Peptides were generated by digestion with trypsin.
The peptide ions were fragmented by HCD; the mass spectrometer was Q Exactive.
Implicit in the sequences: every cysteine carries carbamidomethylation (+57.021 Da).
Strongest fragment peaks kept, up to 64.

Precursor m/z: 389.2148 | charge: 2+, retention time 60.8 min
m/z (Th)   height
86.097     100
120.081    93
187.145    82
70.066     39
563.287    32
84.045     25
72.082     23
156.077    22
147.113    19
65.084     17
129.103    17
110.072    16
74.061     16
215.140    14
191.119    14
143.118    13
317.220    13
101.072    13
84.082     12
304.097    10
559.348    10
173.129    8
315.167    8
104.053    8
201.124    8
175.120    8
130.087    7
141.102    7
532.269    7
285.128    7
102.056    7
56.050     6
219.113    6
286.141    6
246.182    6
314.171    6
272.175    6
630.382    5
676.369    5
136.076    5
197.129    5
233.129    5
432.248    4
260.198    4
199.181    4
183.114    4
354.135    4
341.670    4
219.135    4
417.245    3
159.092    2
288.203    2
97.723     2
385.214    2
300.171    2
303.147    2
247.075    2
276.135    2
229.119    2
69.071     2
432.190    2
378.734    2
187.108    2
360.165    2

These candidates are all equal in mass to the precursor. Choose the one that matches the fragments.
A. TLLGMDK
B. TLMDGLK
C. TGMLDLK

Option B, TLMDGLK. Count the b and y ions that match: 4 for A, 7 for B and 3 for C.

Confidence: very strong
Identified fragments: y1 = 147.113, y2 = 260.198, y3 = 317.220, y4 = 432.248, y5 = 563.287, y6 = 676.369, b2 = 215.140, y1-H2O = 129.103, y1-NH3 = 130.087, b2-H2O = 197.129, a1 = 74.061, a2 = 187.145, int. DGL = 286.141, int. MDG = 304.097, imm K-NH3 = 84.082, imm L/I = 86.097, imm M = 104.053